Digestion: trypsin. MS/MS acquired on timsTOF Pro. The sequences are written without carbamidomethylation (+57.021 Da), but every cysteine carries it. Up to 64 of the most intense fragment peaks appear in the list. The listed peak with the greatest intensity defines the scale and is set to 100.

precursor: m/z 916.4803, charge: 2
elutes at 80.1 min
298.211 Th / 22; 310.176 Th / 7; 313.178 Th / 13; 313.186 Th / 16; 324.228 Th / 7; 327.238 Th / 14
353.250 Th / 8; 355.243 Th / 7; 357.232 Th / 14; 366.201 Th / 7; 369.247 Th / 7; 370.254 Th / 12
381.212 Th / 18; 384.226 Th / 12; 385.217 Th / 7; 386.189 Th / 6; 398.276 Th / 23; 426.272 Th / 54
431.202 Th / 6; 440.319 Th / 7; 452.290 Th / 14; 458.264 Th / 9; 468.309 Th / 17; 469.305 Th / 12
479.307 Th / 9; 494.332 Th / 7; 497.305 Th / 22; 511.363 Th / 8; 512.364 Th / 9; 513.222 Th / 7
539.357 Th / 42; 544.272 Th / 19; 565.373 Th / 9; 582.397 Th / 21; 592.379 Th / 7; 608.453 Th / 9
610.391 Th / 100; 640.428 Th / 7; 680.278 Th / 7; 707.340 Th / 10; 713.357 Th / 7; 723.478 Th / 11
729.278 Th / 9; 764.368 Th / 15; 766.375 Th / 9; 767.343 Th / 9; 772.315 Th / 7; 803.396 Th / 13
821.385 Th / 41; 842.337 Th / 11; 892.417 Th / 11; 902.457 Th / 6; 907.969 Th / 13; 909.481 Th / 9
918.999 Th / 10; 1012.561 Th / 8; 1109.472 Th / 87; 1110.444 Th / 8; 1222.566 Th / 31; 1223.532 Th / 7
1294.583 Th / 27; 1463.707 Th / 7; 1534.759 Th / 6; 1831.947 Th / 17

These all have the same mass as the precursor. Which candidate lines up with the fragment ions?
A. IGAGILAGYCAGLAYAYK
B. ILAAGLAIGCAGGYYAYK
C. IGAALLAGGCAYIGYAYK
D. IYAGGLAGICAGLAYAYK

B

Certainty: very high
Peak identities: 298.211 (b(3)) | 310.176 (y(2)) | 313.186 (internal-LAAG) | 369.247 (b(4)) | 381.212 (y(3)) | 398.276 (a(5)) | 426.272 (b(5)) | 511.363 (a(6)) | 539.357 (b(6)) | 544.272 (y(4)) | 582.397 (a(7)) | 592.379 (b(7)-H2O) | 610.391 (b(7)) | 707.340 (y(5)) | 723.478 (b(8)) | 764.368 (y(6)) | 803.396 (y(16) 2+) | 821.385 (y(7)) | 892.417 (y(8)) | 907.969 (p-NH3 2+) | 1109.472 (y(10)) | 1222.566 (y(11)) | 1463.707 (y(14)) | 1534.759 (y(15)) | 1831.947 (p)